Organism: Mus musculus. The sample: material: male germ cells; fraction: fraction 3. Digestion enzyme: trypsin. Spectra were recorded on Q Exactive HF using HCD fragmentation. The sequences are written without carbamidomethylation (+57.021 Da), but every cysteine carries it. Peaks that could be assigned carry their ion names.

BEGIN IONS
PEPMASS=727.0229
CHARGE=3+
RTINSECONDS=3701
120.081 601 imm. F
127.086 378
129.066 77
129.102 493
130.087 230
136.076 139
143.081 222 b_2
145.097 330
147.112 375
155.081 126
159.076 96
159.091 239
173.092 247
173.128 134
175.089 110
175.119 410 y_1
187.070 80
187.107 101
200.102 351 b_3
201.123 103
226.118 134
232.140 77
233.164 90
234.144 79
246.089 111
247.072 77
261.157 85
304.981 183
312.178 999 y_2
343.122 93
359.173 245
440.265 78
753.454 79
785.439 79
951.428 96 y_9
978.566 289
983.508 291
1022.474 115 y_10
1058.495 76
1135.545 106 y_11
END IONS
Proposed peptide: AAGAGNEAAALFLATSGAHAN[Deamidated]HR - probable
Mods: deamidation on N21 | Error: -4.5 ppm | Share of listed intensity explained: 35% | Bonds covered: 7 of 22 | Source protein: Rabankyrin-5 (Ankfy1, Q810B6) | Position in protein: 465-487 | Protein's organism: Mus musculus | Stretches of unproven order: A4-F12, T15-N21